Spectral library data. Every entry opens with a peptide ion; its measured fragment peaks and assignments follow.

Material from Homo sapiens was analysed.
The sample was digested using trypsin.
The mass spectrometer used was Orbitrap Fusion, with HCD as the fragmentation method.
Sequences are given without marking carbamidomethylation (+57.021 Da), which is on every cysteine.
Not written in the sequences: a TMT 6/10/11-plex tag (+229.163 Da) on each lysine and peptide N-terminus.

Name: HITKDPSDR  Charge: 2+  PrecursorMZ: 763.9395
mz 117.0715 intensity 28
mz 149.4918 intensity 27
mz 149.4977 intensity 30
mz 149.5038 intensity 30
mz 149.5100 intensity 33
mz 149.5160 intensity 35
mz 149.5220 intensity 53
mz 149.5280 intensity 72
mz 149.5342 intensity 97
mz 149.5408 intensity 108
mz 149.5471 intensity 356
mz 149.5545 intensity 148
mz 149.5606 intensity 151
mz 149.5670 intensity 94
mz 149.5731 intensity 44
mz 149.5794 intensity 35
mz 149.5850 intensity 36
mz 149.5912 intensity 36
mz 149.5975 intensity 30
mz 149.6391 intensity 27
mz 173.4534 intensity 109
mz 173.4632 intensity 105
mz 175.1187 intensity 228 = y1
mz 230.1703 intensity 153 = whole tag
mz 248.1804 intensity 76
mz 339.2333 intensity 26 = a1
mz 367.2286 intensity 107 = b1
mz 436.5890 intensity 30
mz 456.2202 intensity 52 = y4-H2O
mz 474.2304 intensity 1000 = y4
mz 480.3137 intensity 72 = b2
mz 527.3289 intensity 54 = b5(2+)
mz 582.8004 intensity 25
mz 676.8815 intensity 128 = b8(2+)
mz 685.8881 intensity 31
mz 686.3843 intensity 39
mz 733.9197 intensity 75
mz 741.9200 intensity 43
mz 742.4317 intensity 40
mz 754.9329 intensity 129 = precursor-H2O(2+)
mz 755.4307 intensity 213 = precursor-NH3(2+)
mz 896.5246 intensity 31
mz 899.5283 intensity 30
mz 938.6222 intensity 36 = b4
mz 981.6607 intensity 30
mz 1001.7747 intensity 25
mz 1016.5196 intensity 30
mz 1033.4144 intensity 25
mz 1047.5688 intensity 50 = y7
mz 1048.5583 intensity 34
mz 1052.6433 intensity 59
mz 1053.5150 intensity 33
mz 1053.6451 intensity 845 = b5
mz 1068.0197 intensity 26
mz 1160.6464 intensity 61 = y8
mz 1297.7056 intensity 31
mz 1298.7045 intensity 39
mz 1351.7103 intensity 29
mz 1352.7511 intensity 154 = b8
mz 1354.7164 intensity 26
mz 1368.7356 intensity 36
mz 1369.7476 intensity 148
mz 1372.7539 intensity 131
mz 1423.2484 intensity 25
Probability correct: 95%

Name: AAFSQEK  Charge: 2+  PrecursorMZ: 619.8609
mz 110.0711 intensity 13
mz 120.0648 intensity 17
mz 120.1761 intensity 22
mz 154.9629 intensity 14
mz 173.1497 intensity 25
mz 173.4523 intensity 20
mz 173.4618 intensity 56
mz 175.1192 intensity 15
mz 176.1595 intensity 36
mz 188.1598 intensity 28
mz 229.1672 intensity 17
mz 230.1702 intensity 454 = whole tag
mz 248.1807 intensity 32
mz 273.2123 intensity 115 = a1
mz 301.2072 intensity 257 = b1
mz 330.2701 intensity 12
mz 344.2494 intensity 59 = a2
mz 372.2443 intensity 228 = b2
mz 376.2755 intensity 198 = y1
mz 402.2555 intensity 14
mz 487.3073 intensity 14 = y2-H2O
mz 491.3190 intensity 49 = a3
mz 505.3188 intensity 100 = y2
mz 519.3134 intensity 165 = b3
mz 546.8111 intensity 13
mz 587.3661 intensity 26
mz 588.3488 intensity 33
mz 604.8569 intensity 14
mz 605.3522 intensity 22
mz 606.3455 intensity 90 = b4
mz 610.8555 intensity 91 = precursor-H2O(2+)
mz 611.3528 intensity 104 = precursor-NH3(2+)
mz 616.3508 intensity 20 = y3-NH3
mz 623.3713 intensity 17
mz 633.3759 intensity 87 = y3
mz 702.4000 intensity 14 = y4-H2O
mz 706.4139 intensity 26 = a5
mz 716.3950 intensity 18 = b5-H2O
mz 720.4094 intensity 242 = y4
mz 727.9280 intensity 14
mz 734.4052 intensity 92 = b5
mz 774.0837 intensity 13
mz 774.4192 intensity 18
mz 774.7573 intensity 19
mz 775.0902 intensity 17
mz 780.3889 intensity 16
mz 781.3918 intensity 23
mz 835.4551 intensity 41 = a6
mz 863.4470 intensity 160 = b6
mz 866.4753 intensity 15
mz 867.4778 intensity 206 = y5
mz 881.4580 intensity 106
mz 924.4586 intensity 14
mz 937.5135 intensity 12
mz 938.5160 intensity 275 = y6
mz 1009.5527 intensity 208
mz 1051.5685 intensity 16
mz 1062.5753 intensity 27
mz 1063.5702 intensity 69
mz 1066.5780 intensity 32
mz 1079.5922 intensity 17
mz 1080.5897 intensity 578
mz 1081.5902 intensity 1000
mz 1084.5983 intensity 374
Probability correct: 99%